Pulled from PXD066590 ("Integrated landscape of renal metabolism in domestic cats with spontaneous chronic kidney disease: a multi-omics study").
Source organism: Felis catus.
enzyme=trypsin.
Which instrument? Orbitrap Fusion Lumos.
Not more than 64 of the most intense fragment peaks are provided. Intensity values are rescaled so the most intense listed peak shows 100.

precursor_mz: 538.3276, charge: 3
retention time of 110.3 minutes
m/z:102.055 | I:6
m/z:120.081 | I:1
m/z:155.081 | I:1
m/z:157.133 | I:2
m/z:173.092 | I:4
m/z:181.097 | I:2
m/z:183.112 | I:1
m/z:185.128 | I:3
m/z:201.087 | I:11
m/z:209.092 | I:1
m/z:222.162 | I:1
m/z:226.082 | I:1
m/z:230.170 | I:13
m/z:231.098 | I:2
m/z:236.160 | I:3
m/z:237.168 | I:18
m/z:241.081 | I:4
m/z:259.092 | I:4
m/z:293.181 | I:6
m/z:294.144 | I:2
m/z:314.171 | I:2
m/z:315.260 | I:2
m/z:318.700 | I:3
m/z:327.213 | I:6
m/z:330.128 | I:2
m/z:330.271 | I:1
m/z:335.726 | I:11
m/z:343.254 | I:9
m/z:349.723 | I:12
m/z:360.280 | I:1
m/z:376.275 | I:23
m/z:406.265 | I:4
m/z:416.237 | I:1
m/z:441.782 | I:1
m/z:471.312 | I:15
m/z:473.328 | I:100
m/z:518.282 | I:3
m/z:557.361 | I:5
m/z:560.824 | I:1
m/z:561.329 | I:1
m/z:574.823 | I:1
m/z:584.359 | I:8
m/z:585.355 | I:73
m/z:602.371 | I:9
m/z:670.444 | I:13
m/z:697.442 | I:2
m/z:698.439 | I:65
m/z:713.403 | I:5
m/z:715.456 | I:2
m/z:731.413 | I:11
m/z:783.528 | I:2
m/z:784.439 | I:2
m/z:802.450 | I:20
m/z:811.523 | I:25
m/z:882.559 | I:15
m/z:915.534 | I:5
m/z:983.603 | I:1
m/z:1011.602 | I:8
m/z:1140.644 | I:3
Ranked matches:
1. [+229.1629]-IQNILAEEPK[+229.1629] [0.99]
Mods: a TMT 6/10/11-plex tag on the N-terminus and a TMT 6/10/11-plex tag on K10 | Precursor mass error: +0.5 ppm | Share of listed intensity explained: 87% | Backbone bonds with an ion: 9 of 9 | Source protein: Paraoxonase (PON1, A0ABI7WBS0) | Stretches of unproven order: none
Fragment matches: y1 = 376.275; y2 = 473.328; y2(2+) = 237.168; y3 = 602.371; y4 = 731.413; y5 = 802.450; y6 = 915.534; b1 = 343.254; b2 = 471.312; b3 = 585.355; b4 = 698.439; b5 = 811.523; b6 = 882.559; b7 = 1011.602; b8 = 1140.644; y3-H2O = 584.359; y4-H2O = 713.403; y5-H2O = 784.439; a1 = 315.260; a3 = 557.361; a4 = 670.444; a5 = 783.528; a7 = 983.603; int LA-CO = 157.133; int AE-CO = 173.092; int LA = 185.128; int AE = 201.087; int EE-CO = 231.098; int EE-H2O = 241.081; int EE = 259.092; int LAE = 314.171; int AEE = 330.128; Imm-E = 102.055; cleaved tag = 230.170